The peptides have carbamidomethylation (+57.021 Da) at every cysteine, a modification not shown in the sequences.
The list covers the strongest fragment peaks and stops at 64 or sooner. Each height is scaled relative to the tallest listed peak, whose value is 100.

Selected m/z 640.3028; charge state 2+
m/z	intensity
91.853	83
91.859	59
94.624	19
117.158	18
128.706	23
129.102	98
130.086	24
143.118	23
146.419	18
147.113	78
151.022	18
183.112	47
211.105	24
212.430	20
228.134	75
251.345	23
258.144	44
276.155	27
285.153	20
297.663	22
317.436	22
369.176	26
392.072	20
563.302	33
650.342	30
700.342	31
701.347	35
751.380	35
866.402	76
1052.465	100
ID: LNGEDTSSTVEK
Match probability: 99%
PTMs: none | Calculated monoisotopic mass: 1278.5939 Da | Precursor mass error: -2.3 ppm | Bond coverage: 8 of 11 | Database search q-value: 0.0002 | Protein's organism: Saccharomyces cerevisiae | Measured neutral mass: 1278.591 Da | Order not fixed by the main ion series: L1-N2, S8-V10
Annotated peaks: 147.113 (y1+ +K); 276.155 (y2+ +E); 563.302 (y5+ +STV); 650.342 (y6+ +S); 751.380 (y7+ +T); 866.402 (y8+ +D); 1052.465 (y10+ +GE); 228.134 (b2+ +LN); 285.153 (b3+ +G); 129.102 (y1-H2O+); 130.086 (y1-NH3+); 258.144 (y2-H2O+); 211.105 (b2-NH3+)

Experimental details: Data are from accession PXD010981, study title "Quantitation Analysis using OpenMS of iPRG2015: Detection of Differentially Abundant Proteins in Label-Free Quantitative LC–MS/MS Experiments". The sample is from Saccharomyces cerevisiae. Sample details: strain: S288c (ATCC 204508); material: tryptic digest of whole cells with spiked-in protein digests; spike-in mixture: sample 1. Proteolysis was carried out with trypsin. Spectra were acquired by HCD fragmentation; the instrument was Q Exactive.